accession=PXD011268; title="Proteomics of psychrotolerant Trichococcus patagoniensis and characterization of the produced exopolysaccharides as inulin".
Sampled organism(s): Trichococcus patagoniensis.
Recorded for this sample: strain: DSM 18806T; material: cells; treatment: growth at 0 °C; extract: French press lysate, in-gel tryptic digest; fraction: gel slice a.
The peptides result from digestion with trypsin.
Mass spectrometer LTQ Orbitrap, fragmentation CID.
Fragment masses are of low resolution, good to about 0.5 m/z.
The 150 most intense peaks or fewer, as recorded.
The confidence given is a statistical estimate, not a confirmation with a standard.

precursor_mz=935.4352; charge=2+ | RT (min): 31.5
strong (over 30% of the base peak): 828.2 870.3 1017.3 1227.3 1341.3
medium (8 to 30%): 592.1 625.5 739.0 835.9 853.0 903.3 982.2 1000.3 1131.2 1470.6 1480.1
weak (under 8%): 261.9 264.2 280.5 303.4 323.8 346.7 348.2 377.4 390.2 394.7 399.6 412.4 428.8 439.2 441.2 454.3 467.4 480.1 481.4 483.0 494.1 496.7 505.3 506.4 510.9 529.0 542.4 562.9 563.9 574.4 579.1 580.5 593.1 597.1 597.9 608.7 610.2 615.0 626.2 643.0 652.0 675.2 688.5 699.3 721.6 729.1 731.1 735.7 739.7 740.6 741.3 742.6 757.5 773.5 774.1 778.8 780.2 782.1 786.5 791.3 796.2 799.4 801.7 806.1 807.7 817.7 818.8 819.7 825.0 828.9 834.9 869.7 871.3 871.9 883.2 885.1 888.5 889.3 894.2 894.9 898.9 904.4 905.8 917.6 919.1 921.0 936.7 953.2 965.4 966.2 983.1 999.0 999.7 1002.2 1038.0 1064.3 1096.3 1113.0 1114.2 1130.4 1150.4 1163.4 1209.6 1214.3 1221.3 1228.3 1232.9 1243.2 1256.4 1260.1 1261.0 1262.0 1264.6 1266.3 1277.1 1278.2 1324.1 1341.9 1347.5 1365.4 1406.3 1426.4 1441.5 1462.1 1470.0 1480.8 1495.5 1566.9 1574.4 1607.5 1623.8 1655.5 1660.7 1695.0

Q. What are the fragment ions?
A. 592.1: y6; 739.0: y7 +M(+15.99); 870.3: y8 +M; 1017.3: y9 +F; 1130.4: y10 +I; 1227.3: y11 +P; 1341.3: y12 +N; 1470.6: y13 +E; 1655.5: y15 +GQ; 828.2: y15(2+); 529.0: b5; 643.0: b6 +N; 1000.3: b9 +PIF; 1131.2: b10 +M; 1278.2: b11 +M(+15.99); 1365.4: b12 +S; 510.9: b5-H2O; 626.2: b6-NH3; 982.2: b9-H2O; 1114.2: b10-NH3; 615.0: a6; 853.0: b8 or y8-NH3; 593.1: y6 isotope; 871.3: y8 isotope; 983.1: b9-H2O isotope; 1228.3: y11 isotope

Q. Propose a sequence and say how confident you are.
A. TLGQENPIFMM(+15.99)SDSGAR
Match confidence: 98%